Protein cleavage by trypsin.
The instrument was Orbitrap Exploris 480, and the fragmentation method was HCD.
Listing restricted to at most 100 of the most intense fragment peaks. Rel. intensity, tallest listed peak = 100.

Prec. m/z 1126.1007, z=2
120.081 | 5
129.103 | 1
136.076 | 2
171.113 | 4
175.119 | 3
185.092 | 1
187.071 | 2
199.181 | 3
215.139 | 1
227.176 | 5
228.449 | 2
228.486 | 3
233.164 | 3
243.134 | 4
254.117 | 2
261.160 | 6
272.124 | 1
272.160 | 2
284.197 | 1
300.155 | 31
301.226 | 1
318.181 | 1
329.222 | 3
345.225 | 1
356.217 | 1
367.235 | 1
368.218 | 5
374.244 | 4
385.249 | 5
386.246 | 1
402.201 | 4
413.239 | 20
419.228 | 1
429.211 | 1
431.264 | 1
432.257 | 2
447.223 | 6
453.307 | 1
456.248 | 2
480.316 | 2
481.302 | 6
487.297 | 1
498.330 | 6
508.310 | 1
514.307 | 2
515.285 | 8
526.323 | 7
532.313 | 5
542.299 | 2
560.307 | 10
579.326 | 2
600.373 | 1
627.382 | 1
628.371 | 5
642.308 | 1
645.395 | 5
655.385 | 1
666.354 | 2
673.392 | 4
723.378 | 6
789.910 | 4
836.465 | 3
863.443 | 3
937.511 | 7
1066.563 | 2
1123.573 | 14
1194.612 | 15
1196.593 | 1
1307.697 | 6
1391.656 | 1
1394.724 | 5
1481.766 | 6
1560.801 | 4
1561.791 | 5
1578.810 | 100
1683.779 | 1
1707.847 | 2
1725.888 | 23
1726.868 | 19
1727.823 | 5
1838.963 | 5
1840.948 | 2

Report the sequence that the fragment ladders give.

For the precursor at m/z 1126.1007 in charge state 2+, the neutral mass is 2250.187 Da.

Take water plus a proton (19.018) as the start and read the y series from the C-terminus:
y1 175.119: +156.101 = R
y3 345.225: +170.106 = a gap (could be A + V, or G + L/I, in either order)
y4 432.257: +87.032 = S
y5 579.326: +147.069 = F
y6 666.354: +87.028 = S
y7 723.378: +57.024 = G
y8 836.465: +113.087 = L/I
y9 937.511: +101.046 = T
y 1123.573: +186.062 = a gap (could be W, or A + D, or E + G, in either order)
y 1194.612: +71.039 = A
y 1307.697: +113.085 = L/I
y 1394.724: +87.027 = S
y 1481.766: +87.042 = S
y 1578.810: +97.044 = P
y 1725.888: +147.078 = F
y 1838.963: +113.075 = L/I
Taking the last y ion from MH+ leaves 412.23 = an unassigned stretch

b-ion series, N-terminus onward, starting at 1.007 (a proton):
b2 171.113: +170.106 = a gap (could be A + V, or G + L/I, in either order)
b3 300.155: +129.042 = E
b4 413.239: +113.084 = L/I
b5 526.323: +113.084 = L/I
b6 673.392: +147.069 = F

These steps get as far as [170.106]ELLFPSSLA[186.062]TLGSFS[170.106]R, leaving the gaps open. Mass does not tell L from I, so L stands for either.

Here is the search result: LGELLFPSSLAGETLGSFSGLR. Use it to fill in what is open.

170.106 = LG (calculated 170.106)
186.062 = GE (calculated 186.064)
170.106 = GL (calculated 170.106)
Whole peptide: calculated 2250.190 Da, measured 2250.187.

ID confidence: almost certain
Fragment ions: [(175.12, "y(1)"), (345.23, "y(3)"), (432.26, "y(4)"), (579.33, "y(5)"), (666.35, "y(6)"), (723.38, "y(7)"), (836.47, "y(8)"), (937.51, "y(9)"), (1123.57, "y(11)"), (1194.61, "y(12)"), (1307.70, "y(13)"), (1394.72, "y(14)"), (1481.77, "y(15)"), (1578.81, "y(16)"), (789.91, "y(16)++"), (1725.89, "y(17)"), (863.44, "y(17)++"), (1838.96, "y(18)"), (171.11, "b(2)"), (300.16, "b(3)"), (413.24, "b(4)"), (526.32, "b(5)"), (673.39, "b(6)"), (1560.80, "y(16)-H2O"), (1561.79, "y(16)-NH3"), (508.31, "b(5)-H2O"), (655.39, "b(6)-H2O"), (272.16, "a(3)"), (498.33, "a(5)"), (645.40, "a(6)"), (185.09, "internal PS"), (187.07, "internal GE"), (199.18, "internal LL-CO"), (215.14, "internal TL"), (227.18, "internal LL"), (233.16, "internal LF-CO"), (243.13, "internal EL"), (261.16, "internal LF"), (272.12, "internal PSS"), (356.22, "internal ELL"), (374.24, "internal LLF"), (456.25, "internal PSSLA"), (120.08, "F immonium")]